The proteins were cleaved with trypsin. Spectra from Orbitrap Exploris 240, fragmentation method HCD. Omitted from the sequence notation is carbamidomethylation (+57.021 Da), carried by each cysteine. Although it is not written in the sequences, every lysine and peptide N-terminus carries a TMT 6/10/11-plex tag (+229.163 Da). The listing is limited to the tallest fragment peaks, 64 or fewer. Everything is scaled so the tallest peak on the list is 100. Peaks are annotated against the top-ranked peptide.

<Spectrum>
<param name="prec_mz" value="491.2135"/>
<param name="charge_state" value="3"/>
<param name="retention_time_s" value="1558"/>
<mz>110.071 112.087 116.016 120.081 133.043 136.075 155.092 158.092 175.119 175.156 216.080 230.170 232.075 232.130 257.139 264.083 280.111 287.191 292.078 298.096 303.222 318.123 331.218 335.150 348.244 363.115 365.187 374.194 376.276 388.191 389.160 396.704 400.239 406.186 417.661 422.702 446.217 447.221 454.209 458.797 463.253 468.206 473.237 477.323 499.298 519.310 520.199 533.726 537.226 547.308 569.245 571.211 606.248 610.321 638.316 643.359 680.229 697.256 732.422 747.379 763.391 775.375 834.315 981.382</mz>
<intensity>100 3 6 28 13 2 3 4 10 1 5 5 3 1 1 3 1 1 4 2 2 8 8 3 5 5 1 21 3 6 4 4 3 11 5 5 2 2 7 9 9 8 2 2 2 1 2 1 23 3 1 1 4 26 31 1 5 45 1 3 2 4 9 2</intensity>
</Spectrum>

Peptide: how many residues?
Peptide length = 9 residues.

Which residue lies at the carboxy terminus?
R, that is, arginine.

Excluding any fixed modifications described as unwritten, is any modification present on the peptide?
No modifications to list.

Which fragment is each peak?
{"110.071": "immonium H", "112.087": "immonium R-NH3", "120.081": "immonium F", "133.043": "immonium C(cam)", "158.092": "y1-NH3", "175.119": "y1", "230.170": "whole tag", "232.075": "internal AC", "264.083": "internal CM-CO", "292.078": "internal CM", "298.096": "internal HC", "303.222": "a1", "318.123": "y2-NH3", "331.218": "b1", "335.150": "y2", "363.115": "internal CMA", "388.191": "b4++", "389.160": "y3-NH3", "406.186": "y3", "417.661": "y6++", "463.253": "a2", "468.206": "b5++", "473.237": "b2-H2O", "520.199": "y4-NH3", "533.726": "b6++", "537.226": "y4", "569.245": "b7++", "571.211": "y8++", "610.321": "a3", "638.316": "b3", "680.229": "y5-NH3", "697.256": "y5", "747.379": "a4", "775.375": "b4", "834.315": "y6", "981.382": "y7"}

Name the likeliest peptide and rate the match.
TCFHCMACR (high, 99%)

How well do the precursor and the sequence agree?
Using the theoretical m/z of 491.2137, one obtains an error of -0.3 ppm.

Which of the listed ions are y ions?
y1, y2, y3, y4, y5, y6, y7 and y8.

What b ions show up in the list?
b1, b3, b4, b5, b6 and b7.

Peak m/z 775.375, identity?
You are looking at b4 at m/z 775.375, which corresponds to the first 4 residues (TCFH), charge 1+.